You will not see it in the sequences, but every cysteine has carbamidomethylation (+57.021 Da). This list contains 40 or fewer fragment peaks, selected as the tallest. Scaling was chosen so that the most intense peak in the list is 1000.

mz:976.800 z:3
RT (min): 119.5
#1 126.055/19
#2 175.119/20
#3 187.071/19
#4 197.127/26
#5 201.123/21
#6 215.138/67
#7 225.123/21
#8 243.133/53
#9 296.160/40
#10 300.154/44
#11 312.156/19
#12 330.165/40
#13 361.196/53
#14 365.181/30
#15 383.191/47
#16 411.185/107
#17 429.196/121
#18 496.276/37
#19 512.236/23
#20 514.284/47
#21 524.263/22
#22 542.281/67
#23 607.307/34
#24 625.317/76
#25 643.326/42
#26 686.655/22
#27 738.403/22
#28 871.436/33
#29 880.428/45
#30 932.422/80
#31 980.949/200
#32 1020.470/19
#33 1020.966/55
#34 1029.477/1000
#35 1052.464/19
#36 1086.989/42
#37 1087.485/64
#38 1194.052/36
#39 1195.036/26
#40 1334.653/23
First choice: ELADITLDPPPNCSAGPKGDNIYEWR, 0.99
Mods: only the fixed ones | Theoretical neutral mass: 2927.3760 Da | Bonds covered: 12 of 25 | Protein match: Ubiquitin-conjugating enzyme E2 E1 (UBE2E1, P51965) | Position in protein: 55-80 | Stretches of unproven order: E1-L2, A3-D4, P11-A15, G16-D20, N21-E24
Peaks accounted for:
175.119 y1+
361.196 y2+
880.428 y6+
1334.653 y11+
932.422 y16++
980.949 y17++
1029.477 y18++
1086.989 y19++
1194.052 y21++
243.133 b2+
429.196 b4+
542.281 b5+
643.326 b6+
871.436 b8+
1020.470 y18-H2O++
1020.966 y18-NH3++
225.123 b2-H2O+
296.160 b3-H2O+
411.185 b4-H2O+
625.317 b6-H2O+
738.403 b7-H2O+
215.138 a2+
514.284 a5+
187.071 int(AD)
300.154 int(LAD)
312.156 int(DIT-H2O)
330.165 int(DIT)
1087.485 y19++ isotope

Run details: The sample under study is from Homo sapiens. The sample: material: UPS1 protein standard spike-in; dose: 300 fmol UPS1; method: Q Exactive shotgun LC-MS/MS. Enzymatic digestion was performed using trypsin. Fragmented using HCD.